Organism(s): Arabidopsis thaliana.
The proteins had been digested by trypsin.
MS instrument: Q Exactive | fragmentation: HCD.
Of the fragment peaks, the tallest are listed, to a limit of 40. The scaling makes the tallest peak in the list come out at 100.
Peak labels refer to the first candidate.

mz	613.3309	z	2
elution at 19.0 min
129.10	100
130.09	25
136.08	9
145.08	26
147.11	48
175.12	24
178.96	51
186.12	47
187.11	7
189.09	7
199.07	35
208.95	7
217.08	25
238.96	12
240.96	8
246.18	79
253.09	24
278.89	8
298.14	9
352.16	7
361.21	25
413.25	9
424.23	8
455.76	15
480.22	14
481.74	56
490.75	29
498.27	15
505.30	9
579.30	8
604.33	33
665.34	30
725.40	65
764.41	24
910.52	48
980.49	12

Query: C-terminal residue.
It is lysine (K).

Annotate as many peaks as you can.
129.10 -> y1-18, 130.09 -> y1-17, 147.11 -> y1, 186.12 -> internal GK, 187.11 -> internal SV, 189.09 -> a2, 199.07 -> b2-18, 217.08 -> b2, 246.18 -> y2, 253.09 -> internal HD, 298.14 -> b3-18, 352.16 -> internal VHD, 361.21 -> y3, 424.23 -> b9-18^2, 455.76 -> y9^2, 481.74 -> b10-18^2, 490.75 -> b10^2, 498.27 -> y4, 505.30 -> y10^2, 604.33 -> p-18^2, 725.40 -> y7, 910.52 -> y9, 980.49 -> b10

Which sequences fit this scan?
- ESVGKGAVHDVK (99%)

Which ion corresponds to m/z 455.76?
That peak, m/z 455.76, is y9^2: the last 9 residues (GKGAVHDVK), charge 2+.

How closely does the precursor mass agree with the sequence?
The error is +0.8 ppm relative to the theoretical m/z of 613.3304.

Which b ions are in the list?
b2 and b10.

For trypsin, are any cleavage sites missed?
1, C-terminal to K5.